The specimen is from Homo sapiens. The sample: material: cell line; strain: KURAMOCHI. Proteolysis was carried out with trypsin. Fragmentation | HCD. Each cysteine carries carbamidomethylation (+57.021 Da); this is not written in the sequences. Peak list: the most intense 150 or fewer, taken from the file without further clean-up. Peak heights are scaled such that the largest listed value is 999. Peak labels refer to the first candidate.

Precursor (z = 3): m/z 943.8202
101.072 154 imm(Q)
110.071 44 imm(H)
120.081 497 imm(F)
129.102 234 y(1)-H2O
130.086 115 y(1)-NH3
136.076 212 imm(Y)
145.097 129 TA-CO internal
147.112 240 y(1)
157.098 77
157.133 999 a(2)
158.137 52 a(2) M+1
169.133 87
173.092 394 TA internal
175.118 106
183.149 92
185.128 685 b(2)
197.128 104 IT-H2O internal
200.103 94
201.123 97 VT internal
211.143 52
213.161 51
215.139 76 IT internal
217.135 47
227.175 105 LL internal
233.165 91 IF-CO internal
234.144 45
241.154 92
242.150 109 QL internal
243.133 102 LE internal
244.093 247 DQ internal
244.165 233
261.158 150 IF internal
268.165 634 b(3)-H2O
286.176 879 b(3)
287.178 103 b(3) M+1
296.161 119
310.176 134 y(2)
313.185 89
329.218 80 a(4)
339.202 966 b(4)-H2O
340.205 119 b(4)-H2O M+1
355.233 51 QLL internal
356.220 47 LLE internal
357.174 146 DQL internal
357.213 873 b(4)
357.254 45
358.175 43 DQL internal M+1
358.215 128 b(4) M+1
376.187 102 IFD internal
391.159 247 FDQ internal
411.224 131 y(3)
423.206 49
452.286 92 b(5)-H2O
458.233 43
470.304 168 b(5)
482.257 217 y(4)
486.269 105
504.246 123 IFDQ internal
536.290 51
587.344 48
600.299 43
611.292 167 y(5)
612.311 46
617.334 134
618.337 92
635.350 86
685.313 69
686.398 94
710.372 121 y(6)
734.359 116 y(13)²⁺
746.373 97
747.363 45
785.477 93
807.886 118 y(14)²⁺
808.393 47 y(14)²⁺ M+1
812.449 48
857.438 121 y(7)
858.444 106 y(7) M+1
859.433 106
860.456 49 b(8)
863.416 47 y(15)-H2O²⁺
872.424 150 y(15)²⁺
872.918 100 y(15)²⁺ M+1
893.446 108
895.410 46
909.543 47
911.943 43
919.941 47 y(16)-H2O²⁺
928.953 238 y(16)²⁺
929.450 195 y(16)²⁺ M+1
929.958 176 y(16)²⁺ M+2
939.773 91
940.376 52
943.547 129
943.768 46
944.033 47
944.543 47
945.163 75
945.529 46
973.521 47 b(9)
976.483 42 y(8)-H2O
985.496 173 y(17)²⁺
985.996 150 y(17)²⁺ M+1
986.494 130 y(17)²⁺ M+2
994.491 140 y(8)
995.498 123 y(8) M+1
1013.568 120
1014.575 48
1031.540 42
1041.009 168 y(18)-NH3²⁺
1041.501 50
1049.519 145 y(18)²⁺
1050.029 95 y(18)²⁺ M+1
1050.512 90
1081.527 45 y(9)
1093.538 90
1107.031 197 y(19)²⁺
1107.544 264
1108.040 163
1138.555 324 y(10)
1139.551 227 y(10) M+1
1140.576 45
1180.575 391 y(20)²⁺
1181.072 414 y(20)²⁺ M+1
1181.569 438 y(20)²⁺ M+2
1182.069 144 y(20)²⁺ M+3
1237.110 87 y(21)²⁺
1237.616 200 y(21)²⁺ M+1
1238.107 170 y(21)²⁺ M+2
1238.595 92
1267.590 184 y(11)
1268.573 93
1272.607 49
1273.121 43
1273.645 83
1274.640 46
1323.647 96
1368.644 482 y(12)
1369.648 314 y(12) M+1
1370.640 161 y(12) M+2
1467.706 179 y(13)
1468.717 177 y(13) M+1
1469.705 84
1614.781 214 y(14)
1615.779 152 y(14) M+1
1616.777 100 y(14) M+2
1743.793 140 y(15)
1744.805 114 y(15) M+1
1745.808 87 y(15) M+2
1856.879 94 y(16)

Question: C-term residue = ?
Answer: The residue is lysine (K).

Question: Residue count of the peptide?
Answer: It has 25 residues.

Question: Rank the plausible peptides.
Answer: AITAIFDQLLEFVTEGSHFVEATYK
Posterior probability: 99%